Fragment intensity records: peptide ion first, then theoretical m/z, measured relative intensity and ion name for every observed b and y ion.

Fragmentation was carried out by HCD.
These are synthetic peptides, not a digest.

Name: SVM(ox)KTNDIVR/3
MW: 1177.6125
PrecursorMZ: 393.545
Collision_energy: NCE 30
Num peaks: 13
175.12 39 y1
187.11 20 b2
274.19 47 y2
334.14 1 b3
387.27 43 y3
423.25 21 y7(2+)
496.76 54 y8(2+)
502.30 25 y4
546.30 3 y9(2+)
616.34 38 y5
717.39 100 y6
792.36 3 b7
845.48 16 y7

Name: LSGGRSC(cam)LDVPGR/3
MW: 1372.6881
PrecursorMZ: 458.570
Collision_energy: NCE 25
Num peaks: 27
165.10 1 y3(2+)
175.12 1 y1
201.12 8 b2
214.63 1 y4(2+)
232.14 1 y2
236.14 1 b5(2+)
258.14 1 b3
328.69 1 y6(2+)
329.19 9 y3
359.67 1 b7(2+)
416.21 1 b8(2+)
428.26 9 y4
471.27 1 b5
473.72 3 b9(2+)
523.26 1 b10(2+)
530.27 1 y9(2+)
543.29 4 y5
558.78 2 y10(2+)
587.29 66 y11(2+)
630.81 100 y12(2+)
656.37 1 y6
718.33 1 b7
816.40 1 y7
831.41 1 b8
903.44 1 y8
946.44 2 b9
1045.51 1 b10

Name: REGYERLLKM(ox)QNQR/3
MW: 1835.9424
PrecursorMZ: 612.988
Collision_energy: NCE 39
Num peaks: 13
175.12 100 y1
286.15 11 b2
303.18 7 y2
343.17 7 b3
396.19 42 b6(2+)
417.22 8 y3
452.74 6 b7(2+)
506.24 16 b4
509.28 20 b8(2+)
545.28 23 y4
573.32 18 b9(2+)
635.28 27 b5
820.41 7 y6

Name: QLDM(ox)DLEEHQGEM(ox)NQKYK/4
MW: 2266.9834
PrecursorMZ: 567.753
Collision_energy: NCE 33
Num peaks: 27
147.11 57 y1
242.15 16 b2
310.18 68 y2
340.69 4 y5(2+)
414.21 24 y6(2+)
426.87 30 y10(3+)
438.27 33 y3
469.88 14 y11(3+)
507.24 52 y8(2+)
512.90 24 y12(3+)
550.59 43 y13(3+)
564.24 5 b9(2+)
566.33 21 y4
571.27 38 y9(2+)
588.93 48 y14(3+)
619.24 25 b5
637.95 25 y15(3+)
639.80 58 y10(2+)
676.29 21 y16(3+)
680.37 30 y5
704.32 49 y11(2+)
768.84 100 y12(2+)
825.38 39 y13(2+)
827.41 7 y6
882.90 72 y14(2+)
1013.47 20 y8
1141.53 6 y9

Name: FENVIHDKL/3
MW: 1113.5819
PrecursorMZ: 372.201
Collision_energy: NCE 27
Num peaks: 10
132.10 100 y1
256.64 11 y4(2+)
260.20 29 y2
277.12 21 b2
375.22 23 y3
391.16 22 b3
419.74 17 y7(2+)
512.28 95 y4
625.37 68 y5
724.44 23 y6

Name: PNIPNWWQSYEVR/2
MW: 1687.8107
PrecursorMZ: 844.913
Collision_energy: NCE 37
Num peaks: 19
175.12 7 y1
212.10 100 b2
274.19 8 y2
325.19 9 b3
403.23 2 y3
422.24 1 b4
536.28 1 b5
566.29 2 y4
653.33 7 y5
682.82 1 y10(2+)
722.36 1 b6
739.36 1 y11(2+)
781.38 9 y6
967.46 14 y7
1153.54 7 y8
1267.59 5 y9
1364.64 38 y10
1477.72 2 y11
1591.77 1 y12

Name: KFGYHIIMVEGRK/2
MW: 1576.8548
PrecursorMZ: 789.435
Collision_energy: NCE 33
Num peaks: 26
147.11 3 y1
276.17 7 b2
303.21 2 y2
333.19 5 b3
360.24 32 y3
489.28 11 y4
496.26 10 b4
541.81 18 y9(2+)
588.35 13 y5
623.34 5 y10(2+)
633.31 30 b5
651.85 19 y11(2+)
716.38 13 b12(2+)
719.39 44 y6
725.39 100 y12(2+)
746.40 23 b6
832.47 88 y7
859.48 9 b7
945.55 52 y8
990.52 5 b8
1082.61 41 y9
1089.59 4 b9
1218.63 5 b10
1245.68 6 y10
1302.70 13 y11
1449.77 5 y12

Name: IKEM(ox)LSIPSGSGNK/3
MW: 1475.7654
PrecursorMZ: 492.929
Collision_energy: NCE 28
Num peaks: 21
131.08 1 y2(2+)
147.11 3 y1
242.19 1 b2
259.64 1 b4(2+)
261.16 1 y2
316.18 1 b5(2+)
318.18 1 y3
323.66 100 y7(2+)
359.69 8 b6(2+)
380.20 1 y8(2+)
405.21 2 y4
416.24 2 b7(2+)
462.23 9 y5
508.28 1 b9(2+)
518.26 2 b4
549.26 21 y6
631.35 5 b5
646.32 69 y7
718.38 21 b6
759.40 2 y8
831.46 15 b7

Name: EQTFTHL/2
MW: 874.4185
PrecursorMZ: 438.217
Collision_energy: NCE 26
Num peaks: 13
132.10 3 y1
258.11 10 b2
259.14 1 y4(2+)
269.16 37 y2
309.67 10 y5(2+)
359.16 1 b3
370.21 78 y3
372.67 1 b6(2+)
373.70 2 y6(2+)
517.28 58 y4
618.32 100 y5
744.33 1 b6
746.38 1 y6

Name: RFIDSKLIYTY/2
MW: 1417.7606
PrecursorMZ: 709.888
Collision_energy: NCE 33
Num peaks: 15
182.08 43 y1
283.13 100 y2
304.18 4 b2
374.21 13 b6(2+)
417.26 21 b3
430.75 63 b7(2+)
446.19 23 y3
487.30 41 b8(2+)
532.29 98 b4
568.83 18 b9(2+)
619.32 44 b5
747.41 79 b6
860.50 84 b7
973.58 99 b8
1136.65 29 b9

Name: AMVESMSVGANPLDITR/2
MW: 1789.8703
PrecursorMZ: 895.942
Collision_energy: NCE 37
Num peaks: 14
175.12 24 y1
203.08 46 b2
276.17 15 y2
302.15 19 b3
389.25 48 y3
504.28 12 y4
714.41 37 y6
828.46 11 y7
899.49 16 y8
956.52 100 y9
1055.58 32 y10
1142.62 60 y11
1273.66 19 y12
1360.69 24 y13